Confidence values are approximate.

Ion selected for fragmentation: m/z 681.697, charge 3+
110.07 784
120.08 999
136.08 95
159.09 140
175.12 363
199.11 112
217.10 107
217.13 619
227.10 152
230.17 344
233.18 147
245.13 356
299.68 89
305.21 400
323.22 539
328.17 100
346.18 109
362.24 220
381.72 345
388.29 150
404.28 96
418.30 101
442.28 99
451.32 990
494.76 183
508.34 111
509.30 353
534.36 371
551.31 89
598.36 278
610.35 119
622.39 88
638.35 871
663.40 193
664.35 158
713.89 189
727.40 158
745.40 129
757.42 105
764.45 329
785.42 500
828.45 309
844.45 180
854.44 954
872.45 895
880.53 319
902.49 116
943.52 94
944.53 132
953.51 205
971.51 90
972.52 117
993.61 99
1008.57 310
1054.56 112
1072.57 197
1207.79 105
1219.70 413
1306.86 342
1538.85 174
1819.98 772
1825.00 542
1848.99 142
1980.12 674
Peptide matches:
* [TMTpro]-GFEFSVPFTEM[Oxidation]K[TMTpro] [99%]
Monoisotopic mass: 2042.0680 Da
Backbone bonds with an ion: 10 of 11
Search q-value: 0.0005
Source protein: Tenascin-X (TNXB, P22105)
Residues: 4220-4231
Taxon: Homo sapiens
Neutral mass: 2042.069 Da
Peak assignments: 120.08 (imm F) | 451.32 (y1+) | 854.44 (b5-H2O+) | 872.45 (b5+) | 638.35 (b3+) | 785.42 (b4+) | 305.21 (cleaved tag) | 534.36 (y2-CH4SO+) | 509.30 (b2+) | 764.45 (y4-CH4SO+) | 1008.57 (y6-CH4SO+) | 828.45 (y4+) | 598.36 (y2+) | 362.24 (b1+) | 953.51 (b6-H2O+) | 1072.57 (y6+) | 663.40 (y3-CH4SO+) | 844.45 (a5+) | 727.40 (y3+) | 610.35 (a3+) | 1054.56 (y6-H2O+) | 346.18 (int(PFT)) | 757.42 (a4+) | 328.17 (int(PFT-H2O)) | 943.52 (a6+) | 971.51 (b6+) | 299.68 (y2++)

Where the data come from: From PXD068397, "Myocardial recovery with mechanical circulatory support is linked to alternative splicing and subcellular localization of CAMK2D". Taxon: Homo sapiens. The digestion used trypsin. Acquisition instrument: Q Exactive HF-X. These are deconvoluted peaks, so an ion of higher charge, the precursor included, can appear at its 1+ m/z.